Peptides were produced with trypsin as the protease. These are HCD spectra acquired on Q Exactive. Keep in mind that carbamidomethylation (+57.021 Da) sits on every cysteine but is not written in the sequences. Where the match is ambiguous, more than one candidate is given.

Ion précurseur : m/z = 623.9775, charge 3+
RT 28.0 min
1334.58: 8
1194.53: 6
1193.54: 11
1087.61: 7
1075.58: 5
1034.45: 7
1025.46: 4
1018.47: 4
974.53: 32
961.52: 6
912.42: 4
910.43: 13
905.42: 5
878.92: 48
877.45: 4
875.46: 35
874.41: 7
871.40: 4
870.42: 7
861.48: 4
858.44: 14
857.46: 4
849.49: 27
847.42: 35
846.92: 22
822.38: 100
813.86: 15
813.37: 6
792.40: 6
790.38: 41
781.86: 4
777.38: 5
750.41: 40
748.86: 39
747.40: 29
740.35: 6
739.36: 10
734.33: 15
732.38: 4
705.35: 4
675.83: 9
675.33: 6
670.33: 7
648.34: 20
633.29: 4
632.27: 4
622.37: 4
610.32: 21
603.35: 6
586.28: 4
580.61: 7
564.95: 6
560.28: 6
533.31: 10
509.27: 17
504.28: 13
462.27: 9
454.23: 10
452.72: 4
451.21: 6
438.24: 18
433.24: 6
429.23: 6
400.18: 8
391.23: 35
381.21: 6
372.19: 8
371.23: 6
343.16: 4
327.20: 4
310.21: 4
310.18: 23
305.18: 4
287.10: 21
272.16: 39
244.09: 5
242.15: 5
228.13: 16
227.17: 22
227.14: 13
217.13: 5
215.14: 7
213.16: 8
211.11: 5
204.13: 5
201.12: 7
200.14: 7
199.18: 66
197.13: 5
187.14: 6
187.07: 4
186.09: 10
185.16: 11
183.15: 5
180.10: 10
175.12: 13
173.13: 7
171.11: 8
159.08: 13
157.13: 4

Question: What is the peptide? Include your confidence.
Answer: ILM(+15.99)FRPADGNETAGAYK
Conf.: 99%

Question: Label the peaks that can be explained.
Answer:
a2: 199.18
y4-NH3^2: 211.11
b2: 227.17
internal-ADG: 244.09
internal-DGN: 287.10
y2: 310.18
y3: 381.21
y4: 438.24
internal-M(+15.99)FR: 451.21
y5: 509.27
y16^3: 586.28
y6: 610.32
y13^2: 675.33
y13^2 iso1: 675.83
y7: 739.36
y14-NH3^2: 740.35
y14^2: 748.86
y15-CH4SO^2: 790.38
y15-H2O^2: 813.37
y15-NH3^2: 813.86
y15^2: 822.38
y16-CH4SO^2: 846.92
y16-CH4SO^2 iso1: 847.42
y16-NH3^2: 870.42
y16^2: 878.92
y9: 910.43
y10: 1025.46
y12: 1193.54